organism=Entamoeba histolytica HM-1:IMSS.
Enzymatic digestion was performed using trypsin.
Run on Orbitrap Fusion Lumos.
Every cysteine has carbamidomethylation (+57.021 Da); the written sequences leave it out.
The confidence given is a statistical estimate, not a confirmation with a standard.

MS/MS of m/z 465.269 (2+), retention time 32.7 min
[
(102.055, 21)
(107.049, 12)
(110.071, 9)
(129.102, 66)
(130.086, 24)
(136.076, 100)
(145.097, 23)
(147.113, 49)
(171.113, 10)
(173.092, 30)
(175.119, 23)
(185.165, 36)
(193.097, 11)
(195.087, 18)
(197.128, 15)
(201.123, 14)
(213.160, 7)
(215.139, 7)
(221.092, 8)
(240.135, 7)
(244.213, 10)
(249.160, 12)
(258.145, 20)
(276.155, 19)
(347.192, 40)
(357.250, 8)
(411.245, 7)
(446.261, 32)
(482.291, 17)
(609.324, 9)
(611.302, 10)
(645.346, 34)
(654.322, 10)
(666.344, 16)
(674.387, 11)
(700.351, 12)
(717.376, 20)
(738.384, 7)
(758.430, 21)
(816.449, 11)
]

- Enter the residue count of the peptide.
  8 residues.

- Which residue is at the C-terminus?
  Lysine (K).

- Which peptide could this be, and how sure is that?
  IVQEALEK
How sure: 98%
Next best: none

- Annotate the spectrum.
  {"immonium E": 102.055, "y1-H2O": 129.102, "y1-NH3": 130.086, "y1": 147.113, "a2": 185.165, "b2": 213.160, "y2-H2O": 258.145, "y2": 276.155, "y6-NH3": 700.351, "y6": 717.376, "y7": 816.449}
Apparently also in the isolation window: ELKEETGYVAEK, 3+, precursor 465.91. Ions: y3 347.192, y4 446.261, y5 609.324, y6 666.344